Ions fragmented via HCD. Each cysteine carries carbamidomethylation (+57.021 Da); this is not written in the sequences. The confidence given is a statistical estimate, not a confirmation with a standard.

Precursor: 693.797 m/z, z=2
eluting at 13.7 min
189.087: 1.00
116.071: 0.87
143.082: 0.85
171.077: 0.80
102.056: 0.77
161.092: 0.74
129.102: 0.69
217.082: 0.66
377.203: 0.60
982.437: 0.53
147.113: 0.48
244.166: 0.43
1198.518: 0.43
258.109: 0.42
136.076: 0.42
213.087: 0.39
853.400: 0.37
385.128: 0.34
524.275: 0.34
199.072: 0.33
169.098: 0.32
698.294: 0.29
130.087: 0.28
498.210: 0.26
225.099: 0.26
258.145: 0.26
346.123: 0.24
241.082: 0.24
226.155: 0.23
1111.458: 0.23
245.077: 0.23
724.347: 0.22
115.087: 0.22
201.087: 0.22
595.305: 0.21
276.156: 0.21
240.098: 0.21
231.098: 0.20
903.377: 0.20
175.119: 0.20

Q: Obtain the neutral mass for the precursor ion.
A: 1385.579 Da, obtained as 2 × (m/z − 1.00728).

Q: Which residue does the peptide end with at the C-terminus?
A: Lysine, K.

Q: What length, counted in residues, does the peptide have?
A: 12 residues.

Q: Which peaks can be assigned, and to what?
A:
| m/z | ion |
|---|---|
| 189.087 | b2+ |
| 171.077 | b2-H2O+ |
| 102.056 | imm E |
| 161.092 | a2+ |
| 129.102 | y1-H2O+ |
| 217.082 | int(SE) |
| 377.203 | y3+ |
| 982.437 | y8+ |
| 147.113 | y1+ |
| 1198.518 | y10+ |
| 258.109 | b3-H2O+ |
| 213.087 | int(TE-H2O) |
| 853.400 | y7+ |
| 524.275 | y4+ |
| 199.072 | int(SE-H2O) |
| 130.087 | y1-NH3+ |
| 258.145 | y2-H2O+ |
| 346.123 | int(SEE) |
| 1111.458 | b10+ |
| 724.347 | y6+ |
| 201.087 | int(EA) |
| 595.305 | y5+ |
| 276.156 | y2+ |
| 231.098 | int(TE) |

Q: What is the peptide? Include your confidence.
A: STSEEEEAFTEK
Est. probability: 0.99
Next best: none close

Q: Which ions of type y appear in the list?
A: y1, y2, y3, y4, y5, y6, y7, y8 and y10.

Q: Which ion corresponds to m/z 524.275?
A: m/z 524.275 represents y4+, namely the last 4 residues (FTEK), charge 1+.

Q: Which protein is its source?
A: Oxidation resistance protein 1 (OXR1, Q8N573), residues 202 to 213.